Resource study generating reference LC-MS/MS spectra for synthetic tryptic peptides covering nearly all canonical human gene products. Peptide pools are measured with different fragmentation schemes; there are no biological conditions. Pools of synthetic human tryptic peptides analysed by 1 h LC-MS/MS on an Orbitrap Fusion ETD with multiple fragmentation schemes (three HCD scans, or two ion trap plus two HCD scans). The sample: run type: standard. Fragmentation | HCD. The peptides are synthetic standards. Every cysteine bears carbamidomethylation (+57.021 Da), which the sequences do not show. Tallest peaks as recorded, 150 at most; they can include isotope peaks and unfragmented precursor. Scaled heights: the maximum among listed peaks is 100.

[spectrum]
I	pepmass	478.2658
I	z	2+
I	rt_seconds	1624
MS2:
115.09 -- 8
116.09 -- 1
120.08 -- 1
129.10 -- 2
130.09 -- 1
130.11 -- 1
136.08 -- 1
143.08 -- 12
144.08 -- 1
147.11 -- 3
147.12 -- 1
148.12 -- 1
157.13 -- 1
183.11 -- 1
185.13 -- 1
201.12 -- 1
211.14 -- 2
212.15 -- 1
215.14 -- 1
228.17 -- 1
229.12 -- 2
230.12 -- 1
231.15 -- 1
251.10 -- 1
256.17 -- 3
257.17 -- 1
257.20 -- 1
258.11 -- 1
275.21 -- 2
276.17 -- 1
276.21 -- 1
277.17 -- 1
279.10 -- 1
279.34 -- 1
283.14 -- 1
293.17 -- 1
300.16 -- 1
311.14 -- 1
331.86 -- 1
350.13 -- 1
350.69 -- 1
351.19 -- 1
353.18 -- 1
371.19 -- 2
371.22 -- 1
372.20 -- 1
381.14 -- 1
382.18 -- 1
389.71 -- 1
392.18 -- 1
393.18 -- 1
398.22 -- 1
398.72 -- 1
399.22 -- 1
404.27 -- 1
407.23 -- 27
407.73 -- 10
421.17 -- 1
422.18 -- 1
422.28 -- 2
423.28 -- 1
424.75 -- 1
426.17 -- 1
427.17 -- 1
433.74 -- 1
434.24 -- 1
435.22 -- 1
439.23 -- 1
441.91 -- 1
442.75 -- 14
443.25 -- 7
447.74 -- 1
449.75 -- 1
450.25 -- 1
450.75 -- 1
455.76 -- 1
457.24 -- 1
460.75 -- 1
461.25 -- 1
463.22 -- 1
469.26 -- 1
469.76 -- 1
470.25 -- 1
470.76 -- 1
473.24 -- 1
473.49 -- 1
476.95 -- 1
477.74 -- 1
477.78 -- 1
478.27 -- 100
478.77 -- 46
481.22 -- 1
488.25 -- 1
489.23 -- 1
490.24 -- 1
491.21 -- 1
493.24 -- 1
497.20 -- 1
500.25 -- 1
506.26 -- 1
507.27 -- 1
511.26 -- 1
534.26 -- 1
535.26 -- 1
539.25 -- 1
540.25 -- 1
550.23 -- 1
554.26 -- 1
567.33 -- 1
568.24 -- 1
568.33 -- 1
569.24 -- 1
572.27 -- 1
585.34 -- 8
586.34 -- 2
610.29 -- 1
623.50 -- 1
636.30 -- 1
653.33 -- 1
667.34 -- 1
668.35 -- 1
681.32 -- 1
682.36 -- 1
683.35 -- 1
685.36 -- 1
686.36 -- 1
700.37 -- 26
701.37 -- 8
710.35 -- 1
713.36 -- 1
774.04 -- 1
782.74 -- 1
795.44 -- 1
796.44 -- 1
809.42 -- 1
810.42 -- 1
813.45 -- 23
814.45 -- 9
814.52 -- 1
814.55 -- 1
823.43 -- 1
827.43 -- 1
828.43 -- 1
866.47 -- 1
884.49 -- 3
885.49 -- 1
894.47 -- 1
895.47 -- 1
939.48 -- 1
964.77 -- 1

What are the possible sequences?
1) AAIDYFKK | confident

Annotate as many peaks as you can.
  147.11 y1
  275.21 y2
  422.28 y3
  585.34 y4
  293.17 y4^2+
  700.37 y5
  350.69 y5^2+
  813.45 y6
  407.23 y6^2+
  884.49 y7
  442.75 y7^2+
  143.08 b2
  256.17 b3
  371.19 b4
  534.26 b5
  681.32 b6
  809.42 b7
  129.10 y1-18
  130.09 y1-17
  257.20 y2-18
  404.27 y3-18
  682.36 y5-18
  795.44 y6-18
  398.22 y6-18^2+
  866.47 y7-18
  433.74 y7-18^2+
  434.24 y7-17^2+
  353.18 b4-18
  115.09 a2
  228.17 a3
  506.26 a5
  653.33 a6
  469.26 precursor-18^2+
  469.76 precursor-17^2+
  478.27 precursor^2+
  157.13 int AI-28
  185.13 int AI
  201.12 int ID-28
  229.12 int ID
  251.10 int DY-28
  276.17 int FK
  279.10 int DY
  283.14 int YF-28
  300.16 int AID
  311.14 int YF
  392.18 int IDY
  426.17 int DYF
  439.23 int YFK
  463.22 int AIDY
  539.25 int IDYF
  554.26 int DYFK
  120.08 Imm-F
  136.08 Imm-Y
  116.09 a2 iso1
  130.11 y1-18 iso1
  144.08 b2 iso1
  148.12 y1 iso1
  230.12 int ID iso1
  257.17 b3 iso1
  276.21 y2 iso1
  277.17 int FK iso1
  351.19 y5^2+ iso1
  372.20 b4 iso1
  393.18 int IDY iso1
  407.73 y6^2+ iso1
  423.28 y3 iso1
  427.17 int DYF iso1
  443.25 y7^2+ iso1
  470.25 precursor-17^2+ iso1
  470.76 precursor-17^2+ iso2
  478.77 precursor^2+ iso1
  507.27 a5 iso1
  535.26 b5 iso1
  540.25 int IDYF iso1
  586.34 y4 iso1
  701.37 y5 iso1
  810.42 b7 iso1
  814.45 y6 iso1
  885.49 y7 iso1

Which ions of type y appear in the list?
y1, y2, y3, y4, y5, y6 and y7.

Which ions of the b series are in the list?
b2, b3, b4, b5, b6 and b7.

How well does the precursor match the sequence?
The calculated m/z is 478.2660, so the error is -0.4 ppm.

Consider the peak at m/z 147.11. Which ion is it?
The ion y1 accounts for m/z 147.11: the last residue (K), charge 1+.